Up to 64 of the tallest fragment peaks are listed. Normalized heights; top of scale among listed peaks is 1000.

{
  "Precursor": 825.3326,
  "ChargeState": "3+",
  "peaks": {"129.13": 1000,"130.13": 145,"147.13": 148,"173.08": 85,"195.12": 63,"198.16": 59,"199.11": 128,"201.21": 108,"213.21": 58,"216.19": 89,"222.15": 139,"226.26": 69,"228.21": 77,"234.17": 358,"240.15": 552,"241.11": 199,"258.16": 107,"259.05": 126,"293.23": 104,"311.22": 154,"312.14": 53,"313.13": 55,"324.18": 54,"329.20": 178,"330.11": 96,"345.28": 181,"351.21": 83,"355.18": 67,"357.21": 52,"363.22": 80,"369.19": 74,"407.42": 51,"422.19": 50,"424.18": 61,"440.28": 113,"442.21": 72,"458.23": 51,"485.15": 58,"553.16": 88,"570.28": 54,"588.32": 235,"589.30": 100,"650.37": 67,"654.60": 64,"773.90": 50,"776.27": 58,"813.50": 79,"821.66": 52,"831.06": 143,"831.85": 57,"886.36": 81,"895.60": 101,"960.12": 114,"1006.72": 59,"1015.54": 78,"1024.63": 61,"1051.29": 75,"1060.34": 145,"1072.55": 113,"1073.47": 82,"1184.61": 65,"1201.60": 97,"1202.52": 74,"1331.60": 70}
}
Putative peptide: none found

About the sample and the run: Sampled organism(s): Mus musculus. Experimental condition: material: spinal cord lysate; extract: SDS-PAGE gel slice, in-gel trypsin digest. Instrument of acquisition: Orbitrap Fusion Lumos. Fragment m/z values are accurate only to about 0.5.